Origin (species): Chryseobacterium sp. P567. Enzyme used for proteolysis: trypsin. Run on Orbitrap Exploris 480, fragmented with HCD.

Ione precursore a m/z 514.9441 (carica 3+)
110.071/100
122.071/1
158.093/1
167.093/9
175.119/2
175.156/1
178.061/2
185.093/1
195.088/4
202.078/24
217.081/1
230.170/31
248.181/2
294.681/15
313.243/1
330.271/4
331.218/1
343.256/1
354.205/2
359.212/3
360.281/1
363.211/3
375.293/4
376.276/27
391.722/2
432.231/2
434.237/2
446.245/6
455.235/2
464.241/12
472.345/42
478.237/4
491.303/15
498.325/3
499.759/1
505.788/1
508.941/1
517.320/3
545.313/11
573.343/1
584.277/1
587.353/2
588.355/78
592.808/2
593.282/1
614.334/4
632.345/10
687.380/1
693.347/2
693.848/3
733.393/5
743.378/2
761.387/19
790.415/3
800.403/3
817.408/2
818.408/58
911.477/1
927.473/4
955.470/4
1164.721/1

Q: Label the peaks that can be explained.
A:
y1+ +K[+229.1629] 376.276
y2+ +D 491.303
y3+ +P 588.355
y3++ 294.681
y4++ +H 363.211
y5++ +G 391.722
y6+ +E 911.477
y7++ +S 499.759
y9++ +SV 592.808
b1+ +[+229.1629]-E 359.212
b2+ +S 446.245
b3+ +V 545.313
b4+ +S 632.345
b5+ +E 761.387
b6+ +G 818.408
b7+ +H 955.470
b7++ 478.237
b9++ +PD 584.277
y4-H2O++ 354.205
b4-H2O+ 614.334
b5-H2O+ 743.378
b6-H2O+ 800.403
a1+ 331.218
a3+ 517.320
a5+ 733.393
a6+ 790.415
a7+ 927.473
prec-H2O+++ 508.941
internal-GH-CO 167.093
internal-GH 195.088
internal-SE 217.081
imm H 110.071
intact tag 230.170

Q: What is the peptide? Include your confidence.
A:
* [+229.1629]-ESVSEGHPDK[+229.1629], probability 99%

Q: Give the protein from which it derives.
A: S-adenosylmethionine synthase (metK, A0A411DNV9, Chryseobacterium indologenes), residues 8 to 17; it is shared, with other genes numbering 1.

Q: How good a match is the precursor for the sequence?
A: The error is +0.9 ppm relative to the theoretical m/z of 514.9437.

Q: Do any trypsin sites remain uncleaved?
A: None present.